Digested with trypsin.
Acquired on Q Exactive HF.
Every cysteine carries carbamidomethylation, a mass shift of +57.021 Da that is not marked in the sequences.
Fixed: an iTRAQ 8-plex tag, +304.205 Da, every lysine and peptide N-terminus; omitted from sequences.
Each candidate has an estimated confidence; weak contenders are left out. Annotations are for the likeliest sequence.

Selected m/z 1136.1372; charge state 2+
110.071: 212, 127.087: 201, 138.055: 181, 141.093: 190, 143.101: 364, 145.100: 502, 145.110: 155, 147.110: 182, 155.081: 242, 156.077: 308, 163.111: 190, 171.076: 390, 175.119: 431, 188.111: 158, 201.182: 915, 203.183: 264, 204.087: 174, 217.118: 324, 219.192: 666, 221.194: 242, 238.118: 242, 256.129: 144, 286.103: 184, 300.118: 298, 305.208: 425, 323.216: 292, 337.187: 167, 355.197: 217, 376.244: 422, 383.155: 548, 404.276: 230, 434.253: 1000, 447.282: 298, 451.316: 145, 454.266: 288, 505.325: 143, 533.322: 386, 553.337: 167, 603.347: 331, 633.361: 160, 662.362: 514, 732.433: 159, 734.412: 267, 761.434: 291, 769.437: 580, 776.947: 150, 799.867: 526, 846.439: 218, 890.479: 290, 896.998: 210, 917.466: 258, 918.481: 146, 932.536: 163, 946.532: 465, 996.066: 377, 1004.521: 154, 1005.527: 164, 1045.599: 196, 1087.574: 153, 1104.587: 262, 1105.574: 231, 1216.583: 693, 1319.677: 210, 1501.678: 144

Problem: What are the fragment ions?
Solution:
734.412: y7
434.253: b1 +E
533.322: b2 +V
662.362: b3 +E
761.434: b4 +V
890.479: b5 +E
1004.521: b6 +N
1105.574: b7 +T
769.437: b8^2 +K
896.998: b11^2 +PGT
946.532: b12^2 +V
996.066: b13^2 +V
1045.599: b14^2 +V
505.325: a2
238.118: PGT-18 internal
256.129: PGT internal
355.197: PGTV internal
454.266: PGTVV internal
553.337: PGTVVV internal
1005.527: b6 iso1

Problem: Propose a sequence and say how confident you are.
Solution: {"EVEVENTKPGTVVVY": "99%"}

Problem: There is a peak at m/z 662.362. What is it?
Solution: Ion b3 is the peak at m/z 662.362: the first 3 residues (EVE), charge 1+.

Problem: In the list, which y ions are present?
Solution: y7.

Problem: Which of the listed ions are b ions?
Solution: b1, b2, b3, b4, b5, b6, b7, b8, b11, b12, b13 and b14.